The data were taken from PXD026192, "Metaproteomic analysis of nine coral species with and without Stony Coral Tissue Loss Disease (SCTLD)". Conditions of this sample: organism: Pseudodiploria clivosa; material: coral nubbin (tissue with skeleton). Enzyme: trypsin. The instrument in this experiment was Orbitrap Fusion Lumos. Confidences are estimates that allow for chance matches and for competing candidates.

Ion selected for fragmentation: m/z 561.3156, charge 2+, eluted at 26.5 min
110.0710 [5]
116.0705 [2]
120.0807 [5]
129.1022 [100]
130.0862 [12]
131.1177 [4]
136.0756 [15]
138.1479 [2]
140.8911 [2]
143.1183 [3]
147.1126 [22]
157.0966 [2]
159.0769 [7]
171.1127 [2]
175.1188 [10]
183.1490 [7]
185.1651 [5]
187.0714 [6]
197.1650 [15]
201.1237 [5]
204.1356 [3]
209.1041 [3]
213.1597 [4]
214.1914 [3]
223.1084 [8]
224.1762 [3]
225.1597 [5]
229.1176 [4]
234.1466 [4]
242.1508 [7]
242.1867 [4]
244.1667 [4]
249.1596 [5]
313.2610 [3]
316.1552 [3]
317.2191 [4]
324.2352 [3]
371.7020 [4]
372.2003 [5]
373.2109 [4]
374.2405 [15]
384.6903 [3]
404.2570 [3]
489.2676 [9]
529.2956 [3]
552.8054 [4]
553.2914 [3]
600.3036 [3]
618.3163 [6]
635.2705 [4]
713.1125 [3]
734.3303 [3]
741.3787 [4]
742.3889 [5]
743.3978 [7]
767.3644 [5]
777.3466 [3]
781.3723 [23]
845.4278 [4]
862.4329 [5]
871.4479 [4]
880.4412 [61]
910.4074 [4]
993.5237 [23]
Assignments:
147.1126  y1
317.2191  y3
374.2405  y4
489.2676  y5
618.3163  y6
781.3723  y7
880.4412  y8
993.5237  y9
242.1867  b2
862.4329  b8
129.1022  y1-H2O
130.0862  y1-NH3
600.3036  y6-H2O
224.1762  b2-H2O
225.1597  b2-NH3
214.1914  a2
313.2610  a3
552.8054  precursor-NH3(2+)
143.1183  internal GI-CO
171.1127  internal GI
185.1651  internal IV-CO
213.1597  internal IV
136.0756  imm Y
Likeliest peptide: KIVYEDGGIK (99%)
Theoretical neutral mass: 1120.6128 Da
Mass error: +3.4 ppm
Share of listed intensity explained: 64%
Bonds covered: 9 of 9
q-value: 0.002
Termini: one end was not made by the enzyme
Order not fixed by the main ion series: none